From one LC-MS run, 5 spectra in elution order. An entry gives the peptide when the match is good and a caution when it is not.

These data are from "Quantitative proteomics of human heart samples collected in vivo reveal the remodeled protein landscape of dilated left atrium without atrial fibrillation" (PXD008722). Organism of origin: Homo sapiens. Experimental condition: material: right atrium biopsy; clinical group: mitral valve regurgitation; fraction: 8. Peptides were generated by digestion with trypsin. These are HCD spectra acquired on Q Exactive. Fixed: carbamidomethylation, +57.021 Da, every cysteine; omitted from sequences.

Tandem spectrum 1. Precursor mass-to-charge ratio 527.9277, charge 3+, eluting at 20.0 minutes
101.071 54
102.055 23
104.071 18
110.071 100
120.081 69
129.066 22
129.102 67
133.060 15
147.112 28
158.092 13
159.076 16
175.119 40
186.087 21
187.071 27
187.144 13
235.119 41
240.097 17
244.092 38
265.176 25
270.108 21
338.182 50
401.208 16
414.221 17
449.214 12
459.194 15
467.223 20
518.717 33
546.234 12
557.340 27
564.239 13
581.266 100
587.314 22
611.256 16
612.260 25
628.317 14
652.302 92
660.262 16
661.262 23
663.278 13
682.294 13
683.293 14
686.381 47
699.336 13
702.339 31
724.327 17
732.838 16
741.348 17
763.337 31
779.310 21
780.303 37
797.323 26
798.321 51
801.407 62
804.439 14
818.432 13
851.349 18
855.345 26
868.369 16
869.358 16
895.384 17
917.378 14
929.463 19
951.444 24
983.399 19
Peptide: VSRTLEDQANEYR with an M+1 precursor 0.99
Ions assigned:
101.071 54 immonium Q
102.055 23 immonium E
104.071 18 unassigned
110.071 100 unassigned
120.081 69 unassigned
129.066 22 unassigned
129.102 67 unassigned
133.060 15 unassigned
147.112 28 unassigned
158.092 13 y1-NH3
159.076 16 unassigned
175.119 40 y1
186.087 21 unassigned
187.071 27 unassigned
187.144 13 unassigned
235.119 41 unassigned
240.097 17 unassigned
244.092 38 unassigned
265.176 25 unassigned
270.108 21 unassigned
338.182 50 y2
401.208 16 b7^2
414.221 17 unassigned
449.214 12 y3-H2O
459.194 15 unassigned
467.223 20 y3
518.717 33 unassigned
546.234 12 unassigned
557.340 27 b5
564.239 13 y4-NH3
581.266 100 y4
587.314 22 unassigned
611.256 16 unassigned
612.260 25 unassigned
628.317 14 unassigned
652.302 92 y5
660.262 16 unassigned
661.262 23 unassigned
663.278 13 unassigned
682.294 13 unassigned
683.293 14 unassigned
686.381 47 b6
699.336 13 unassigned
702.339 31 unassigned
724.327 17 unassigned
732.838 16 y12-NH3^2
741.348 17 y12^2
763.337 31 y6-NH3
779.310 21 unassigned
780.303 37 unassigned
797.323 26 unassigned
798.321 51 unassigned
801.407 62 b7
804.439 14 unassigned
818.432 13 unassigned
851.349 18 unassigned
855.345 26 unassigned
868.369 16 unassigned
869.358 16 unassigned
895.384 17 y7
917.378 14 unassigned
929.463 19 b8
951.444 24 unassigned
983.399 19 unassigned

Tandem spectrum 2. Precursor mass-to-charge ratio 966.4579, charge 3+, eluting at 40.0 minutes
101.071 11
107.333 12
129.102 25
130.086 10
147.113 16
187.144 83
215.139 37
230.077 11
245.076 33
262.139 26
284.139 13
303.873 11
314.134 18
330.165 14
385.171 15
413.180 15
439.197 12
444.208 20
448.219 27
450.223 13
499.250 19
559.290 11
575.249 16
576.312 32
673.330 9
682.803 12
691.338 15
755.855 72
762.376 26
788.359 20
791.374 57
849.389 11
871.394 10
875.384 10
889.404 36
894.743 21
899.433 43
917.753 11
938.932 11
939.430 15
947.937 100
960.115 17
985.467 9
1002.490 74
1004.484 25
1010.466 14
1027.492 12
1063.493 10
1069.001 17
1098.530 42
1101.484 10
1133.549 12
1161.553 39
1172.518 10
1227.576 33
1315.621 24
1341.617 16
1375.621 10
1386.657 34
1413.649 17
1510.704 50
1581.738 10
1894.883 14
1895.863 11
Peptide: TIDNMGKEIPTDAPWEAQHADKWDK with an M+1 precursor 0.99
Ions assigned:
101.071 11 immonium Q
107.333 12 unassigned
129.102 25 y1-H2O
130.086 10 y1-NH3
147.113 16 y1
187.144 83 a2
215.139 37 b2
230.077 11 int(DN)
245.076 33 unassigned
262.139 26 y2
284.139 13 int(PW)
303.873 11 unassigned
314.134 18 int(PTD)
330.165 14 b3
385.171 15 int(PTDA)
413.180 15 int(PWE)
439.197 12 unassigned
444.208 20 b4
448.219 27 y3
450.223 13 y7^2
499.250 19 unassigned
559.290 11 y4-NH3
575.249 16 b5
576.312 32 y4
673.330 9 y5-H2O
682.803 12 unassigned
691.338 15 y5
755.855 72 y12^2
762.376 26 y6
788.359 20 unassigned
791.374 57 y13^2
849.389 11 unassigned
871.394 10 b8-H2O
875.384 10 unassigned
889.404 36 b8
894.743 21 y23^3
899.433 43 y7
917.753 11 unassigned
938.932 11 y16-H2O^2
939.430 15 y16-NH3^2
947.937 100 y16^2
960.115 17 prec-H2O^3
985.467 9 b9-NH3
1002.490 74 b9
1004.484 25 y17^2
1010.466 14 y8-NH3
1027.492 12 y8
1063.493 10 unassigned
1069.001 17 y18^2
1098.530 42 y9
1101.484 10 unassigned
1133.549 12 unassigned
1161.553 39 y20^2
1172.518 10 unassigned
1227.576 33 y10
1315.621 24 b12
1341.617 16 y23^2
1375.621 10 b24^2
1386.657 34 b13
1413.649 17 y11
1510.704 50 y12
1581.738 10 y13
1894.883 14 y16
1895.863 11 unassigned

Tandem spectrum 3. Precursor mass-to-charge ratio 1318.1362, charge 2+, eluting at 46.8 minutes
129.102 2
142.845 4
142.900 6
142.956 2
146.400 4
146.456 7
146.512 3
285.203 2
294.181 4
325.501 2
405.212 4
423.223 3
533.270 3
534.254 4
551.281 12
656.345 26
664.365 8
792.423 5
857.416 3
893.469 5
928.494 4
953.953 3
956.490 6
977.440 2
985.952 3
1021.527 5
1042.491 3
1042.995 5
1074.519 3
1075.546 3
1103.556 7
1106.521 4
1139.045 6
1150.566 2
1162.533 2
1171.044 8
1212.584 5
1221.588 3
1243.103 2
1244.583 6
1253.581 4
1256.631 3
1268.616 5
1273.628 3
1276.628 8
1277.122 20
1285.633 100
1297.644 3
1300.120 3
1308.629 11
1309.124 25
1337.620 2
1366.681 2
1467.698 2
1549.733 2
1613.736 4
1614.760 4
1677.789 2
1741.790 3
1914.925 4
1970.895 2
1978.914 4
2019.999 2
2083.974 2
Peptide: KRAGGAN(deam)SNVFSM(ox)FEQTQIQEFK with an M+1 precursor 0.90
Ions assigned:
129.102 2 y1-H2O
142.845 4 unassigned
142.900 6 unassigned
142.956 2 unassigned
146.400 4 unassigned
146.456 7 unassigned
146.512 3 unassigned
285.203 2 b2
294.181 4 y2
325.501 2 unassigned
405.212 4 y3-H2O
423.223 3 y3
533.270 3 y4-H2O
534.254 4 y4-NH3
551.281 12 y4
656.345 26 b7
664.365 8 y5
792.423 5 y6
857.416 3 b9
893.469 5 y7
928.494 4 a10
953.953 3 unassigned
956.490 6 b10
977.440 2 b18-NH3^2
985.952 3 b18^2
1021.527 5 y8
1042.491 3 b19^2
1042.995 5 b19^2 13C
1074.519 3 unassigned
1075.546 3 unassigned
1103.556 7 b11
1106.521 4 b20^2
1139.045 6 unassigned
1150.566 2 y9
1162.533 2 b21-NH3^2
1171.044 8 b21^2
1212.584 5 unassigned
1221.588 3 y22-CH4SO^2
1243.103 2 unassigned
1244.583 6 b22^2
1253.581 4 y22^2
1256.631 3 unassigned
1268.616 5 unassigned
1273.628 3 b13-CH4SO
1276.628 8 unassigned
1277.122 20 unassigned
1285.633 100 prec-CH4SO^2
1297.644 3 y10
1300.120 3 unassigned
1308.629 11 prec-H2O^2
1309.124 25 prec-NH3^2
1337.620 2 b13
1366.681 2 unassigned
1467.698 2 y12-CH4SO
1549.733 2 b15-CH4SO
1613.736 4 b15
1614.760 4 unassigned
1677.789 2 b16-CH4SO
1741.790 3 b16
1914.925 4 y16-CH4SO
1970.895 2 b18
1978.914 4 y16
2019.999 2 unassigned
2083.974 2 b19

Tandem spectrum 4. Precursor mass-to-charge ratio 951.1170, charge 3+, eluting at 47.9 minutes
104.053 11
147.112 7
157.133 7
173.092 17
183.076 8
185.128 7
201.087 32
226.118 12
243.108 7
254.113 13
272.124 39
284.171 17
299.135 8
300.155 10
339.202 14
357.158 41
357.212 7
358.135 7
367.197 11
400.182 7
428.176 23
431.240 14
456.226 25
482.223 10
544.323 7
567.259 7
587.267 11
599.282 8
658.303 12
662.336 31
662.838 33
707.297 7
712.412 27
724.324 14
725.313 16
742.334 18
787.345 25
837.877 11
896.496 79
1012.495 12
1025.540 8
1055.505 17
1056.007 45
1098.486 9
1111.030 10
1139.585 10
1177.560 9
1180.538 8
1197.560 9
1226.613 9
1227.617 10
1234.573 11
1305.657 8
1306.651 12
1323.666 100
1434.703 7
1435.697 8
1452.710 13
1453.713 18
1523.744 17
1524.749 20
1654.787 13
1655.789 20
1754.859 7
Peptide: EAALN(deam)NQPMQVMAEPSNEPSPALFHK 0.80; EAALNNQ(deam)PMQVMAEPSNEPSPALFHK 0.10; EAALNN(deam)QPMQVMAEPSNEPSPALFHK 0.10
Ions assigned for the leading candidate:
104.053 11 immonium M
147.112 7 y1
157.133 7 int(AL-CO)
173.092 17 a2
183.076 8 b2-H2O
185.128 7 int(AL)
201.087 32 b2
226.118 12 int(QP)
243.108 7 int(NQ)
254.113 13 b3-H2O
272.124 39 b3
284.171 17 y2
299.135 8 int(PSN)
300.155 10 int(ALN(deam))
339.202 14 unassigned
357.158 41 int(QPM)
357.212 7 unassigned
358.135 7 int(N(deam)NQ)
367.197 11 b4-H2O
400.182 7 unassigned
428.176 23 int(EPSN)
431.240 14 y3
456.226 25 int(PMQV)
482.223 10 b5-H2O
544.323 7 y4
567.259 7 unassigned
587.267 11 int(PMQVM)
599.282 8 unassigned
658.303 12 int(PMQVMA)
662.336 31 y12^2
662.838 33 y12^2 13C
707.297 7 unassigned
712.412 27 y6
724.324 14 b7-H2O
725.313 16 b7-NH3
742.334 18 b7
787.345 25 unassigned
837.877 11 unassigned
896.496 79 y8
1012.495 12 unassigned
1025.540 8 y9
1055.505 17 y19^2
1056.007 45 unassigned
1098.486 9 b10
1111.030 10 y20-NH3^2
1139.585 10 y10
1177.560 9 unassigned
1180.538 8 b11-NH3
1197.560 9 b11
1226.613 9 y11
1227.617 10 y11 13C
1234.573 11 unassigned
1305.657 8 y12-H2O
1306.651 12 y12-NH3
1323.666 100 y12
1434.703 7 y13-H2O
1435.697 8 y13-H2O 13C
1452.710 13 y13
1453.713 18 y13 13C
1523.744 17 y14
1524.749 20 y14 13C
1654.787 13 y15
1655.789 20 y15 13C
1754.859 7 unassigned

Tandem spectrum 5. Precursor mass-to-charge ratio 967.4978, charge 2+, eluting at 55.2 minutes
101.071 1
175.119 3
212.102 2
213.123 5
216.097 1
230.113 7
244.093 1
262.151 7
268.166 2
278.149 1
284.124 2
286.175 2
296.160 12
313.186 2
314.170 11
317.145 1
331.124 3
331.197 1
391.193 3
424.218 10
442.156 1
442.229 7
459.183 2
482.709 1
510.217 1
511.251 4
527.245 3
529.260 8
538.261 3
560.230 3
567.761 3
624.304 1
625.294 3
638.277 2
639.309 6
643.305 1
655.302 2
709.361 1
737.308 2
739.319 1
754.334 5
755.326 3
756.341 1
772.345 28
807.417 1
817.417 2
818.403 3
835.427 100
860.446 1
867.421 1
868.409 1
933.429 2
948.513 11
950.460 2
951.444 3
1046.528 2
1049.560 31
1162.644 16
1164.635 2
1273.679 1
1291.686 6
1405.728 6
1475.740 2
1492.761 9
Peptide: (fo)-LATQSNEITIPVTFESR 0.80; another sequence or form 0.20
Ions assigned:
101.071 1 immonium Q
175.119 3 y1
212.102 2 int(TQ-H2O)
213.123 5 b2
216.097 1 int(QS)
230.113 7 int(TQ)
244.093 1 int(NE)
262.151 7 y2
268.166 2 unassigned
278.149 1 unassigned
284.124 2 unassigned
286.175 2 a3
296.160 12 b3-H2O
313.186 2 unassigned
314.170 11 b3
317.145 1 int(TQS)
331.124 3 int(SNE)
331.197 1 unassigned
391.193 3 y3
424.218 10 b4-H2O
442.156 1 unassigned
442.229 7 b4
459.183 2 int(QSNE)
482.709 1 unassigned
510.217 1 unassigned
511.251 4 b5-H2O
527.245 3 unassigned
529.260 8 b5
538.261 3 y4
560.230 3 unassigned
567.761 3 unassigned
624.304 1 unassigned
625.294 3 b6-H2O
638.277 2 unassigned
639.309 6 y5
643.305 1 b6
655.302 2 unassigned
709.361 1 unassigned
737.308 2 unassigned
739.319 1 unassigned
754.334 5 b7-H2O
755.326 3 b7-NH3
756.341 1 unassigned
772.345 28 b7
807.417 1 unassigned
817.417 2 y7-H2O
818.403 3 y7-NH3
835.427 100 y7
860.446 1 unassigned
867.421 1 b8-H2O
868.409 1 b8-NH3
933.429 2 unassigned
948.513 11 y8
950.460 2 unassigned
951.444 3 unassigned
1046.528 2 unassigned
1049.560 31 y9
1162.644 16 y10
1164.635 2 unassigned
1273.679 1 y11-H2O
1291.686 6 y11
1405.728 6 y12
1475.740 2 y13-NH3
1492.761 9 y13